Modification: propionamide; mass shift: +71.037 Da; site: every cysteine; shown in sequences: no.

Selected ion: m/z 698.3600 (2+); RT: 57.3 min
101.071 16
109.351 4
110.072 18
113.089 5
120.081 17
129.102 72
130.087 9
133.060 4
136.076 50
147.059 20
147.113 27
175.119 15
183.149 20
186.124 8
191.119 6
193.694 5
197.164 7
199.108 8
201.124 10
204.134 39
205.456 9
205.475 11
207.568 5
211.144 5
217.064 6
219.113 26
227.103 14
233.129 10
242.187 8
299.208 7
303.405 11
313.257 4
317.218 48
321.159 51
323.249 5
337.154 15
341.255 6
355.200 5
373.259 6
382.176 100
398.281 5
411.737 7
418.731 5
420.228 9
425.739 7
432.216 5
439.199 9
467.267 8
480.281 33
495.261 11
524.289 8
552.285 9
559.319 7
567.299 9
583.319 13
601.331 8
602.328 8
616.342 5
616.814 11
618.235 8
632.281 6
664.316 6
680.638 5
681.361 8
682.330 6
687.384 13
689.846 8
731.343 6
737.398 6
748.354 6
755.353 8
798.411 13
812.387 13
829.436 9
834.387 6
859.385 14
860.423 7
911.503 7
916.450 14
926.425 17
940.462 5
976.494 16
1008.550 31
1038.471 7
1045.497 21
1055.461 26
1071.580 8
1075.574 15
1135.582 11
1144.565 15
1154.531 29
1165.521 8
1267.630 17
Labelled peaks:
| m/z | ion |
|---|---|
| 120.081 | imm F |
| 129.102 | y1-H2O |
| 130.087 | y1-NH3 |
| 147.113 | y1 |
| 242.187 | b2 |
| 313.257 | a3 |
| 321.159 | y2 |
| 323.249 | b3-H2O |
| 341.255 | b3 |
| 420.228 | y3 |
| 567.299 | y4 |
| 681.361 | b7-NH3 |
| 689.846 | prec-NH3 2+ |
| 755.353 | y6 |
| 812.387 | y7 |
| 829.436 | b8 |
| 926.425 | y8 |
| 976.494 | b9 |
| 1055.461 | y9 |
| 1075.574 | b10 |
| 1154.531 | y10 |
| 1267.630 | y11 |
Top hit: KLVENGGMFVCK
Match confidence: 0.99
Molecular formula: C61H102N16O17S2 | Calculated mass: 1394.7050 Da | Precursor mass error: +0.3 ppm | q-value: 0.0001 | Protein: Transcription elongation factor SPT5 (SUPT5H, O00267) | Taxon: Homo sapiens | Precursor neutral mass: 1394.705 Da | Order not fixed by the main ion series: G7-M8

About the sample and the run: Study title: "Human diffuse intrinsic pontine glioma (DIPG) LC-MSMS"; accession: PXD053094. The analysed material came from Homo sapiens. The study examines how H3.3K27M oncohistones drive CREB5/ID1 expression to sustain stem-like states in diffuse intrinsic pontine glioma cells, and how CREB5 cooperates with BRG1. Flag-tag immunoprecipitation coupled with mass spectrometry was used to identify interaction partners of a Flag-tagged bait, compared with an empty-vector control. The sample: material: anti-Flag immunoprecipitate from whole-cell lysate; extract: Flag affinity pull-down, SDS-PAGE gel bands. The proteins had been digested by trypsin. Recorded with HCD fragmentation (instrument: Q Exactive HF).